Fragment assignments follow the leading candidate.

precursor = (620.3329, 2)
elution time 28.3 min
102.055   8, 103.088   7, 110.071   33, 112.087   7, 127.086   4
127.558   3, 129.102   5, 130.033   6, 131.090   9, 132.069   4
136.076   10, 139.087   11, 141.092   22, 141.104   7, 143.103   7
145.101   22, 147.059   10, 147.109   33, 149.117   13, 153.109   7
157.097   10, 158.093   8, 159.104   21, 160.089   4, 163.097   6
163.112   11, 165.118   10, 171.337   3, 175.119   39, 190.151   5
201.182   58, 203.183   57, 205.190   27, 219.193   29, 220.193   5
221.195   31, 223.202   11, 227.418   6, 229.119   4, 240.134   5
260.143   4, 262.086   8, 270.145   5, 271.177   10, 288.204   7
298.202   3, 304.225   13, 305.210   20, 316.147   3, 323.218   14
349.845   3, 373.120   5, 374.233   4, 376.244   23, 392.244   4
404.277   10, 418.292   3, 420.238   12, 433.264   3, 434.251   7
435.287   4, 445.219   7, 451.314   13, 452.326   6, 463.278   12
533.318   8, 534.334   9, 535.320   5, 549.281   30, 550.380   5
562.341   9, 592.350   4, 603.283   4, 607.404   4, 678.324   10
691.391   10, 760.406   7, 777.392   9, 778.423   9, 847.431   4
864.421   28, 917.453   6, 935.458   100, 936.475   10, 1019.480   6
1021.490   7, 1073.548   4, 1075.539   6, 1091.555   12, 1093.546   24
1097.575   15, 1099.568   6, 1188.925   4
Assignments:
175.12 → y1
288.20 → y2
549.28 → y4
678.32 → y5
777.39 → y6
864.42 → y7
376.24 → b1
463.28 → b2
562.34 → b3
691.39 → b4
778.42 → b5
158.09 → y1-17
271.18 → y2-17
445.22 → y3-17
760.41 → b5-18
435.29 → a2
102.06 → immonium E
112.09 → immonium R-17
305.21 → cleaved tag
Candidates: {"[+304.2054]-ASVESC[+71.0371]IR": "highly likely, 90%"}
Modified residues: an iTRAQ 8-plex tag on the N-terminus and propionamide on C6
Elemental formula: C44[13C]7H90N15[15N]O17S
Calculated monoisotopic mass: 1238.6596 Da
Share of listed intensity explained: 23%
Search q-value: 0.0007
Neutral mass: 1238.651 Da
Residues whose order the peaks leave open: none

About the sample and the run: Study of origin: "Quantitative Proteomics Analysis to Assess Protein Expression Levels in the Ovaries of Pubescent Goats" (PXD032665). The sample originates from Capra hircus. Experimental condition: strain: Anhui white goat; material: ovary; itraq mix: prepubertal and pubertal ovaries. The proteins had been digested by trypsin. Acquisition instrument: Q Exactive HF.